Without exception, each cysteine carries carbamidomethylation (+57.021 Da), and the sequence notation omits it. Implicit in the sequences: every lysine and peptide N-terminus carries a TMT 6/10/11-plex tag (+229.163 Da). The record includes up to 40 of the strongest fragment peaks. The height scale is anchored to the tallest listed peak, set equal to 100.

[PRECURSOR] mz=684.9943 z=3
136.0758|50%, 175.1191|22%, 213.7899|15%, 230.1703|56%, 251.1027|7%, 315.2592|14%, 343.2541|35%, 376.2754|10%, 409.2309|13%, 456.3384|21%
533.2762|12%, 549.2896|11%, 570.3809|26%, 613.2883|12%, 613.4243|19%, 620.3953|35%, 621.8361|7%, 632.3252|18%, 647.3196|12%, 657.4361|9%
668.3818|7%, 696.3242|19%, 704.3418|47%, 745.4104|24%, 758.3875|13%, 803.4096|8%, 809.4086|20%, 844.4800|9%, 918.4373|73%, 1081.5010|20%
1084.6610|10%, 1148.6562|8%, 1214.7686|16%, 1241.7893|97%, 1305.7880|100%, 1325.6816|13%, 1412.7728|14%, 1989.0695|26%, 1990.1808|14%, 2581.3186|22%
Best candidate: SSENGVDYVIM[+15.9949]GM[+15.9949]PHR [0.99]
Molecular formula: C83[13C]4H138N23[15N]O29S2
Calculated monoisotopic mass: 2051.9608 Da
Intensity explained: 39%
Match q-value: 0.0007
Protein match: 2-oxoglutarate dehydrogenase complex component E1 (OGDH, Q02218)
Order taken from the database: S1-E3, V9-M11, G12-M13, P14-H15
Annotation:
918.4373 b_7
230.1703 tag ion
136.0758 Imm-Y
704.3418 b_5
175.1191 y_1
809.4086 y_7-CH4SO
1081.5010 b_8
696.3242 y_6-CH4SO
409.2309 y_3
647.3196 b_4
533.2762 b_3
613.2883 y_5
549.2896 y_5-CH4SO
803.4096 b_6

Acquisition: Taxon: Homo sapiens. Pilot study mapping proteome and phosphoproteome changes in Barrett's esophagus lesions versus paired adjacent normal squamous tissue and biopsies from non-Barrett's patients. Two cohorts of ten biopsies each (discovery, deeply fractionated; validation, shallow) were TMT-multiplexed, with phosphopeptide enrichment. Experimental condition: material: esophageal biopsy; multiplexed: Barrett's esophagus, paired adjacent normal and non-Barrett's control biopsies. The sample was digested using trypsin. Acquisition instrument: Q Exactive HF-X. These are deconvoluted peaks, so an ion of higher charge, the precursor included, can appear at its 1+ m/z.